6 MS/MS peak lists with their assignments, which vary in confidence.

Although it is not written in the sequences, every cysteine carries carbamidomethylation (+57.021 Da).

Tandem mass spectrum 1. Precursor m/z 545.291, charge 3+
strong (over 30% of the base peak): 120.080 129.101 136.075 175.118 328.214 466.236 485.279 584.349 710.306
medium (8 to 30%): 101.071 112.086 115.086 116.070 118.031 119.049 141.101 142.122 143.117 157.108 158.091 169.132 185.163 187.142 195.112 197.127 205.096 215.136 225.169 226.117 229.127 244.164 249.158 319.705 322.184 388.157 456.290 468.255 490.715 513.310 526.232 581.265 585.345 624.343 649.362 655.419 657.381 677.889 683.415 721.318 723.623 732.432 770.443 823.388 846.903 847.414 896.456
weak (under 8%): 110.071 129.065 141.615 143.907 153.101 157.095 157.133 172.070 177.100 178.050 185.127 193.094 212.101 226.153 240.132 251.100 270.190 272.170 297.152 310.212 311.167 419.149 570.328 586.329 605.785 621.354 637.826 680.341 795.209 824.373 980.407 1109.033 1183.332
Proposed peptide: RLKDGIQLEDGYAR, very strong, 99%
Modified residues: none
From protein: Pseudouridine synthase (SCO1768, Q9S232)
Position in protein: 281-294
Neutral mass: 1632.851 Da
Residues the ladder does not order: R1-L2, K3-D4, G11-A13
Interpreted peaks:
- immonium Q, 101.071
- immonium R-NH3, 112.086
- immonium Y, 136.075
- y1-H2O, 157.108
- y1-NH3, 158.091
- y1, 175.118
- y2-NH3, 229.127
- b2, 270.190
- y4, 466.236
- b4, 513.310
- b5, 570.328
- y5, 581.265
- a6, 655.419
- b6, 683.415
- y6, 710.306
- y7, 823.388

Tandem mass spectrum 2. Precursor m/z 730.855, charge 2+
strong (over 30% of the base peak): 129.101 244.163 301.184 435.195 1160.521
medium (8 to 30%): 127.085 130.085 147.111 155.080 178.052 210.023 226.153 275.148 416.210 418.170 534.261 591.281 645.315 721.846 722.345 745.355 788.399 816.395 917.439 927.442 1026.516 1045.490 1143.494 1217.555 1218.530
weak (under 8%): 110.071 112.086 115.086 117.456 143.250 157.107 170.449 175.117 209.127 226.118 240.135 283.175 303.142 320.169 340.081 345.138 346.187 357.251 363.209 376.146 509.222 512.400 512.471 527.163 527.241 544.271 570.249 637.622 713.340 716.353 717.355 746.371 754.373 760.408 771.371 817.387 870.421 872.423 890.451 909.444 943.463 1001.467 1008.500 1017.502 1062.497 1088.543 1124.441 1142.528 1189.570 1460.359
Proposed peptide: RYDVGPGATQDGPK, very strong, 99%
Modified residues: none
From protein: Pseudouridine synthase (SCO1768, Q9S232)
Position in protein: 58-71
Neutral mass: 1459.695 Da
Residues the ladder does not order: R1-Y2, P6-G7
Interpreted peaks:
- immonium R-NH3, 112.086
- int GP-CO, 127.085
- y1-H2O, 129.101
- y1-NH3, 130.085
- y1, 147.111
- int GP, 155.080
- int PGA, 226.118
- y2-H2O, 226.153
- y2, 244.163
- y3-H2O, 283.175
- y3, 301.184
- b2-NH3, 303.142
- b2, 320.169
- int TQD, 345.138
- y4, 416.210
- b3-NH3, 418.170
- b3, 435.195
- y5-NH3, 527.241
- b4, 534.261
- y5, 544.271
- int PGATQD, 570.249
- b5, 591.281
- y6, 645.315
- y7, 716.353
- p-H2O^2, 721.846
- p-NH3^2, 722.345
- b7, 745.355
- a8, 788.399
- b8, 816.395
- y9, 870.421
- y10-H2O, 909.444
- b9, 917.439
- y10, 927.442
- y11-H2O, 1008.500
- a10, 1017.502
- y11, 1026.516
- b10, 1045.490
- b11-NH3, 1143.494
- b11, 1160.521
- b12, 1217.555

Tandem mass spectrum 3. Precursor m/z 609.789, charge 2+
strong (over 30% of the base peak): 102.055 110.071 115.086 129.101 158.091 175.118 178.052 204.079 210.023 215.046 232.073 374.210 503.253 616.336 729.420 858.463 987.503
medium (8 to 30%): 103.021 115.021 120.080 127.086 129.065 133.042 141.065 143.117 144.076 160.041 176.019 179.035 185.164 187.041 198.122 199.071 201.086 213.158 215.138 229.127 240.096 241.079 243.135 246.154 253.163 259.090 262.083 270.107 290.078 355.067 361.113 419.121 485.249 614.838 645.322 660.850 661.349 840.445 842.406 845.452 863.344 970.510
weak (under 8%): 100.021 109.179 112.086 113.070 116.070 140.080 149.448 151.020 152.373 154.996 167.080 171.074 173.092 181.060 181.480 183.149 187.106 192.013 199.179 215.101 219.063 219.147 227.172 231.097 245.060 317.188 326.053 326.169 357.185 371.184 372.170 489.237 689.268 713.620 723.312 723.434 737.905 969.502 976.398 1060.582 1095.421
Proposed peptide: ACEELIEQAR, very strong, 99%
Modified residues: only the fixed ones
From protein: Pseudouridine synthase (SCO1768, Q9S232)
Position in protein: 151-160
Neutral mass: 1217.563 Da
Residues the ladder does not order: A1-C2
Interpreted peaks:
- immonium E, 102.055
- immonium R-NH3, 112.086
- immonium C(cam), 133.042
- y1-NH3, 158.091
- y1, 175.118
- a2, 204.079
- y2-NH3, 229.127
- b2, 232.073
- y2, 246.154
- y3-NH3, 357.185
- b3, 361.113
- y3, 374.210
- int CEE, 419.121
- y4, 503.253
- y5, 616.336
- y6, 729.420
- y7-H2O, 840.445
- y7, 858.463
- y8, 987.503

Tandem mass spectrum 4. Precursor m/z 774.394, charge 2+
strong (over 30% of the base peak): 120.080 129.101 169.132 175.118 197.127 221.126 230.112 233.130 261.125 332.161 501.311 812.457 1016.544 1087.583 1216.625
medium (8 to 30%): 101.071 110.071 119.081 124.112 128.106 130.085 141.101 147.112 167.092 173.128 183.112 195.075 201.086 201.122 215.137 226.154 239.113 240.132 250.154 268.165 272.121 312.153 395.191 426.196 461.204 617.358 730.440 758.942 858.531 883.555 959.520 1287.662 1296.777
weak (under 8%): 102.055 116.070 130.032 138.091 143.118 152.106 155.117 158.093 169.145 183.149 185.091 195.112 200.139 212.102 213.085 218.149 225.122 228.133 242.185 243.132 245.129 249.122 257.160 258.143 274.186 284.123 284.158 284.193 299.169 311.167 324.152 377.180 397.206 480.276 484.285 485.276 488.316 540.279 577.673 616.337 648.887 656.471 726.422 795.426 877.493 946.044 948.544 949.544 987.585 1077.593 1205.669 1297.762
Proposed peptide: M(+15.99)LAEAGFPVDNLVR, very strong, 99%
Modified residues: oxidation on M1
From protein: Pseudouridine synthase (SCO1768, Q9S232)
Position in protein: 325-338
Neutral mass: 1546.773 Da
Residues the ladder does not order: M1-L2, P8-V9, N11-L12
Interpreted peaks:
- immonium E, 102.055
- immonium F, 120.080
- y1-NH3, 158.093
- y1, 175.118
- b2-CH4SO, 197.127
- int NL-CO, 200.139
- int AE, 201.086
- int NL, 228.133
- a2, 233.130
- int FP, 245.129
- y2-NH3, 257.160
- b2, 261.125
- b3-CH4SO, 268.165
- int AEA, 272.121
- y2, 274.186
- int PVD, 312.153
- b3, 332.161
- b4-CH4SO, 397.206
- int PVDN, 426.196
- b4, 461.204
- y4-NH3, 484.285
- y4, 501.311
- y5, 616.337
- y7-NH3, 795.426
- y7, 812.457
- y8, 959.520
- y9, 1016.544
- y10, 1087.583
- y11, 1216.625
- y12, 1287.662

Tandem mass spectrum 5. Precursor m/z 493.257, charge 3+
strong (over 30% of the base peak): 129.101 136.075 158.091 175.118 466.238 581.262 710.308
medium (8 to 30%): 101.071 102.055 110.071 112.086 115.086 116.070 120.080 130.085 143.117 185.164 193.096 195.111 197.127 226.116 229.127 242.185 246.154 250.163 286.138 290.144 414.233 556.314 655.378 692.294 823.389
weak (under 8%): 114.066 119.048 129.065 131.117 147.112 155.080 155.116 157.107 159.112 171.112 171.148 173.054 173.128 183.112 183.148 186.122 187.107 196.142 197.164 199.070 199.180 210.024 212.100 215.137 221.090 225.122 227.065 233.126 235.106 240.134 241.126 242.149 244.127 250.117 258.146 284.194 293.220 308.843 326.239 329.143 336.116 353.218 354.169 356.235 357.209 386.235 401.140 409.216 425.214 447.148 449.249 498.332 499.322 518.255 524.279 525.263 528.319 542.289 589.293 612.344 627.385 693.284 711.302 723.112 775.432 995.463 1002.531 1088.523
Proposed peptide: LKDGIQLEDGYAR, moderate, 75%; else LKDGQILEDGYAR, very weak, 25%
Neutral mass: 1476.749 Da
Interpreted peaks for the leading candidate:
- immonium Q, 101.071
- immonium E, 102.055
- immonium R-NH3, 112.086
- immonium Y, 136.075
- int GI-CO, 143.117
- y1-H2O, 157.107
- y1-NH3, 158.091
- int GI, 171.112
- int DG, 173.054
- y1, 175.118
- int GY-CO, 193.096
- int GY, 221.090
- y2-NH3, 229.127
- int YA, 235.106
- int IQ, 242.149
- b2, 242.185
- int KD, 244.127
- y2, 246.154
- int DGI, 286.138
- int DGY, 336.116
- b3, 357.209
- a4, 386.235
- y3, 409.216
- b4, 414.233
- b8^2, 449.249
- y4, 466.238
- y5, 581.262
- b6, 655.378
- y6-H2O, 692.294
- y6-NH3, 693.284
- y6, 710.308
- y7, 823.389

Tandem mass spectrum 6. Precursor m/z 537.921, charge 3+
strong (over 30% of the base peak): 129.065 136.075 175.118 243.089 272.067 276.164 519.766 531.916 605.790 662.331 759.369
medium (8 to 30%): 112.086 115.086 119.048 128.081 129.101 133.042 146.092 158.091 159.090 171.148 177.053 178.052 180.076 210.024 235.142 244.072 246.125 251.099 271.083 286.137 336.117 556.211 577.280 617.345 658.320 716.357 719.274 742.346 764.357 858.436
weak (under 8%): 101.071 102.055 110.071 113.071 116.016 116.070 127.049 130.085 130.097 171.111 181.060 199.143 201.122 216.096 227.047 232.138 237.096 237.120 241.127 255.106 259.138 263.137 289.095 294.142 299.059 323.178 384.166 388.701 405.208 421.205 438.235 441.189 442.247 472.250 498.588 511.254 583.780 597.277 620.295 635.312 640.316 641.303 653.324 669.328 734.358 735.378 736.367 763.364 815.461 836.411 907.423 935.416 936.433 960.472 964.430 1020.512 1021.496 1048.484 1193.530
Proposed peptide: QCLGDYVTNRETR, very strong, 99%
Modified residues: only the fixed ones
From protein: Pseudouridine synthase (SCO1768, Q9S232)
Position in protein: 216-228
Neutral mass: 1610.741 Da
Residues the ladder does not order: T8-R10
Interpreted peaks:
- a1, 101.071
- immonium E, 102.055
- immonium R-NH3, 112.086
- immonium C(cam), 133.042
- immonium Y, 136.075
- y1-NH3, 158.091
- int LG, 171.111
- y1, 175.118
- int VT, 201.122
- int TN, 216.096
- int YV-CO, 235.142
- y2-NH3, 259.138
- int YV, 263.137
- b2-H2O, 271.083
- b2-NH3, 272.067
- y2, 276.164
- int LGD, 286.137
- b2, 289.095
- int GDY, 336.117
- b3-H2O, 384.166
- y6^2, 388.701
- y3, 405.208
- y7^2, 438.235
- b4-H2O, 441.189
- y8-NH3^2, 511.254
- y8^2, 519.766
- p-H2O^3, 531.916
- b5-H2O, 556.211
- y9^2, 577.280
- y10-NH3^2, 597.277
- y10^2, 605.790
- y11-H2O^2, 653.324
- y5-NH3, 658.320
- y11^2, 662.331
- b6-H2O, 719.274
- y12^2, 742.346
- y6-NH3, 759.369
- y7-NH3, 858.436
- y8-H2O, 1020.512
- y8-NH3, 1021.496

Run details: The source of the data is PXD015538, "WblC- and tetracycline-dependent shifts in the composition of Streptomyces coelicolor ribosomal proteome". The sample is from Streptomyces coelicolor A3(2). The protein sample was treated with trypsin for digestion. The measurements used Q Exactive as the mass spectrometer and HCD for fragmentation.